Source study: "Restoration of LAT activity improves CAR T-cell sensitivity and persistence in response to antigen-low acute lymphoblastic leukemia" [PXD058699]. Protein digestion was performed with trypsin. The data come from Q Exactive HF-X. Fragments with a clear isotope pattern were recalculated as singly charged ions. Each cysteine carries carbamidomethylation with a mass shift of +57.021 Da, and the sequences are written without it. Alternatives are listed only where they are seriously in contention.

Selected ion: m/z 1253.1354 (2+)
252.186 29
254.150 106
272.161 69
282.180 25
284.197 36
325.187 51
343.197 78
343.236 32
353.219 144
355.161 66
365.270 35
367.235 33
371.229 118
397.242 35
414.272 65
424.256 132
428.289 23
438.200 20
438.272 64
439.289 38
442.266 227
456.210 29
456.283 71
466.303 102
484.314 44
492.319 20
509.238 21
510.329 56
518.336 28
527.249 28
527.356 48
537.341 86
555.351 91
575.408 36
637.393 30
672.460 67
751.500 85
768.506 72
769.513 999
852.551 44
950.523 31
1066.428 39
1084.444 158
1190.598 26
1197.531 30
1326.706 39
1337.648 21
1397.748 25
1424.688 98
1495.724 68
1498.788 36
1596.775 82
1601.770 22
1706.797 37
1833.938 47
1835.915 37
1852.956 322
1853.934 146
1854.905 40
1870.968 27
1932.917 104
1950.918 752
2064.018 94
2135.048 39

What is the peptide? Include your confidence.
ASLVALPEQTASEEET[Phospho]PPPLLTK[Label:2H(4)]
Assignment confidence: 99%

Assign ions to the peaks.
252.186 y2, 365.270 y3, 575.408 y5, 672.460 y6, 769.513 y7, 950.523 y8, 1337.648 y11, 1424.688 y12, 1495.724 y13, 1596.775 y14, 1950.918 y17, 2064.018 y18, 2135.048 y19, 272.161 b3, 371.229 b4, 442.266 b5, 555.351 b6, 751.500 y7-H2O, 852.551 y8-H3PO4, 1190.598 y10-H2O, 1326.706 y12-H3PO4, 1397.748 y13-H3PO4, 1498.788 y14-H3PO4, 1852.956 y17-H3PO4, 1932.917 y17-H2O, 254.150 b3-H2O, 353.219 b4-H2O, 424.256 b5-H2O, 537.341 b6-H2O, 343.236 a4, 414.272 a5, 527.356 a6, 282.180 internal ALP, 284.197 internal LVA, 355.161 internal PEQ, 456.210 internal PEQT, 518.336 internal PPPLL, 527.249 internal PEQTA

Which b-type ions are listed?
b3, b4, b5 and b6.

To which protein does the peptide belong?
Apoptotic chromatin condensation inducer in the nucleus (ACIN1, Q9UKV3), residues 399 to 421.

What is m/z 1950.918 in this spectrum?
The ion y17 accounts for m/z 1950.918: the last 17 residues (PEQTASEEETPPPLLTK), charge 1+.

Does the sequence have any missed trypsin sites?
No missed sites.